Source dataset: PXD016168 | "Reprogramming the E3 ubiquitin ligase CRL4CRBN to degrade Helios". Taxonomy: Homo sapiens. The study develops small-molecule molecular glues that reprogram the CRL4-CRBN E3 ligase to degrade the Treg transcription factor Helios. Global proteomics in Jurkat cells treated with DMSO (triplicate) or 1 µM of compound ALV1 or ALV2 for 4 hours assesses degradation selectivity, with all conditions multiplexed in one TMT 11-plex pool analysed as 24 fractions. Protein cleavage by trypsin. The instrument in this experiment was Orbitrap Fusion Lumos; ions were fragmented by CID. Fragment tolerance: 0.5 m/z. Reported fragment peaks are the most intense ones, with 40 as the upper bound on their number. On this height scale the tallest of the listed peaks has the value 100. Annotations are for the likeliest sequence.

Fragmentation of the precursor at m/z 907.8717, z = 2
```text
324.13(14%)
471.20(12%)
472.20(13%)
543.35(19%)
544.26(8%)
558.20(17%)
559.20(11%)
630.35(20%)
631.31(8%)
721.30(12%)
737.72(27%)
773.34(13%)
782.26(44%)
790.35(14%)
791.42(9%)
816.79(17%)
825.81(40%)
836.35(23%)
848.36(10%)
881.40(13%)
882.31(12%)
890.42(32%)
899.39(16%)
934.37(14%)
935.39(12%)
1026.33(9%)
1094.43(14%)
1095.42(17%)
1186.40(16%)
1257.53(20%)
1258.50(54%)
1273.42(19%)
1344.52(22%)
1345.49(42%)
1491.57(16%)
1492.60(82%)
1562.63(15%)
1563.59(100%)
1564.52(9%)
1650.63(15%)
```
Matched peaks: 324.13: y3, 471.20: y4, 472.20: b2, 543.35: b3, 544.26: b3 isotope, 558.20: y5, 630.35: b4, 631.31: b4 isotope, 721.30: y6, 773.34: b5-NH3, 790.35: b5, 791.42: b5 isotope, 881.40: y7, 934.37: b7, 1094.43: b8, 1257.53: b9, 1344.52: b10, 1491.57: b11, 1562.63: b12
What it could be: {"[TMT6plex]-NQASC[Carbamidomethyl]GSC[Carbamidomethyl]YSFASM[Oxidation]": "99%"}
Modifications: a TMT 6/10/11-plex tag on the N-terminus, carbamidomethylation on C5, carbamidomethylation on C8 and oxidation on M14; Theoretical neutral mass: 1813.7272 Da; Precursor error: +0.9 ppm; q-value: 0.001; Protein match: Dipeptidyl peptidase 1 (CTSC, P53634); Location: 251-264; Protein's organism: Homo sapiens; Precursor neutral mass: 1813.729 Da